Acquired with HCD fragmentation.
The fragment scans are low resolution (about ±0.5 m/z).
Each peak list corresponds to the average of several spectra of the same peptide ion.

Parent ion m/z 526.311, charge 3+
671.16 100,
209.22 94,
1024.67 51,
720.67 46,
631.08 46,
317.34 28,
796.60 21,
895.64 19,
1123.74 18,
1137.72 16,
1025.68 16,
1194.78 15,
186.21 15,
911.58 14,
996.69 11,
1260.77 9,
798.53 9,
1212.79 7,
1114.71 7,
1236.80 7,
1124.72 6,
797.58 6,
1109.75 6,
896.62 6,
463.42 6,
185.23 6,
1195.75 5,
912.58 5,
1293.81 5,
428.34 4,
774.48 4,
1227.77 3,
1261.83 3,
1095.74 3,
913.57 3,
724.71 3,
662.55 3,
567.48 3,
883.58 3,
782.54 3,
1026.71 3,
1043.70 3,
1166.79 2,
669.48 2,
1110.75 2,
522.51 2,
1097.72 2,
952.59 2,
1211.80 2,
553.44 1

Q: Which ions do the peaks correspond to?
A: y2-H2O (186.21) | a2 (209.22) | y3 (317.34) | y4-H2O (428.34) | b4 (463.42) | b11(2+) (631.08) | y12(2+) (671.16) | y13(2+) (720.67) | y7 (774.48) | y9 (1043.70) | y10 (1114.71) | y11 (1227.77) | b11 (1260.77) | b11 isotope (1261.83)

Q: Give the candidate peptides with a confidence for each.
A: {"HVLLAIRNDVELGK": 0.99}

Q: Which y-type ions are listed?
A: y3, y7, y9, y10, y11, y12 and y13.

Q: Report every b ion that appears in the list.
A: b4 and b11.

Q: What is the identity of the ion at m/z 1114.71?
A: The identity of the m/z 1114.71 peak is y10: the last 10 residues (AIRNDVELGK), charge 1+.

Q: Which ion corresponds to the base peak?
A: Ion: y12(2+). m/z: 671.16. Corresponds to the last 12 residues (LLAIRNDVELGK), charge 2+.